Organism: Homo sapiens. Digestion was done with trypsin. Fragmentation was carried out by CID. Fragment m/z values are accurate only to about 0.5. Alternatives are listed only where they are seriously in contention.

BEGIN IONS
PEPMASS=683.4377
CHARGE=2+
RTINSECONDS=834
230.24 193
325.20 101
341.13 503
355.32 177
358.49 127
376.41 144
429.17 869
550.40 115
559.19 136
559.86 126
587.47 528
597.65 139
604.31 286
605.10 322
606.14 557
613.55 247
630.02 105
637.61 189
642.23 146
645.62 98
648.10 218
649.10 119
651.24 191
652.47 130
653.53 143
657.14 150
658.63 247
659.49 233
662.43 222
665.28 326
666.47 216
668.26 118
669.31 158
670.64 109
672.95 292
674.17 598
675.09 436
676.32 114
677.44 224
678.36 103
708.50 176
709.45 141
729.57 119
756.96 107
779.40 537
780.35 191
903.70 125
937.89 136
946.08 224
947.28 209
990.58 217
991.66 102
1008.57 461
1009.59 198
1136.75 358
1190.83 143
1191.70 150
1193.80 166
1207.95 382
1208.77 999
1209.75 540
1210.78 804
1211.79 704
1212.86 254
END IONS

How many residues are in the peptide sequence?
7 residues in total.

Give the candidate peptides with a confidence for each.
[+229.1629]-K[+229.1629]AASSSK[+229.1629]
Posterior probability: 99%

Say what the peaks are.
| m/z | ion |
|---|---|
| 376.41 | y(1) |
| 550.40 | y(3) |
| 587.47 | b(1) |
| 637.61 | y(4) |
| 658.63 | b(2) |
| 674.17 | prec-18(2+) |
| 708.50 | y(5) |
| 729.57 | b(3) |
| 779.40 | y(6) |
| 780.35 | y(6) iso1 |
| 903.70 | b(5) |
| 990.58 | b(6) |
| 991.66 | b(6) iso1 |

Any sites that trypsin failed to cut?
Yes: after K1 (1 in all).